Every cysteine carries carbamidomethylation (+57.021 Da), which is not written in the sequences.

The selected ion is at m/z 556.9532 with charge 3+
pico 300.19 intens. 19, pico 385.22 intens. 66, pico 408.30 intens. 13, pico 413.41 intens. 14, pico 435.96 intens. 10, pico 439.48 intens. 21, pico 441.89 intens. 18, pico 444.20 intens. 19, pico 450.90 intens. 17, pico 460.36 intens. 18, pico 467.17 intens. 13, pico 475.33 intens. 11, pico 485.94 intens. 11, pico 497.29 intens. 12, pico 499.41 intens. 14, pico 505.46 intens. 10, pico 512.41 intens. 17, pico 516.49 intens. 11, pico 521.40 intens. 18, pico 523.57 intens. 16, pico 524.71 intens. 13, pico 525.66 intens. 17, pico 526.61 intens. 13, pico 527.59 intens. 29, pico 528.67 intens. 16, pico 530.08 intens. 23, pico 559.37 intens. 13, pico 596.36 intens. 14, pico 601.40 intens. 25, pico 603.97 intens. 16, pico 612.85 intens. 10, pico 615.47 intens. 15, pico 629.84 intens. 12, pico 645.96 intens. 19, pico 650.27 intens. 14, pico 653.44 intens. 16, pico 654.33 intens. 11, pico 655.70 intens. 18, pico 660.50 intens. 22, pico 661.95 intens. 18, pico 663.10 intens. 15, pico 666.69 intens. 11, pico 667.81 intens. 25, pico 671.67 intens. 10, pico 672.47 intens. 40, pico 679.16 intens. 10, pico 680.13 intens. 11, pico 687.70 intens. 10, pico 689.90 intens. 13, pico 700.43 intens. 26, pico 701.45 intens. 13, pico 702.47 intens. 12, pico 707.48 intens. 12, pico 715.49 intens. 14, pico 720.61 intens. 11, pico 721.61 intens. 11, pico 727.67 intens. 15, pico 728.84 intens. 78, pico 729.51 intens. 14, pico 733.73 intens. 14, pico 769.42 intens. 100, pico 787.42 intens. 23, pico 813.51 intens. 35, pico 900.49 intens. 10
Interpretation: (fo)-EAATSSVLLPLDPGDR
P(correct): 30%
Close rivals: none found
Identified fragments:
- 444.20: y4
- 559.37: y5
- 672.47: y6
- 769.42: y7
- 300.19: b3
- 787.42: b8
- 900.49: b9
- 450.90: b9^2+
- 499.41: b10^2+
- 661.95: b13^2+
- 385.22: b8-18^2+ or y7^2+
- 441.89: y8^2+ or b9-18^2+

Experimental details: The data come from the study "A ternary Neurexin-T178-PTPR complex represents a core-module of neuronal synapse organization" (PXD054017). The study covers Mus musculus and Rattus norvegicus. Experimental condition: material: brain membrane fraction; treatment: affinity purification with anti-NRX1-3; method: Orbitrap Elite, CID top10. Proteolysis was carried out with trypsin. Ion dissociation was performed by CID. Low-resolution MS/MS; allow 0.5 m/z on fragment masses.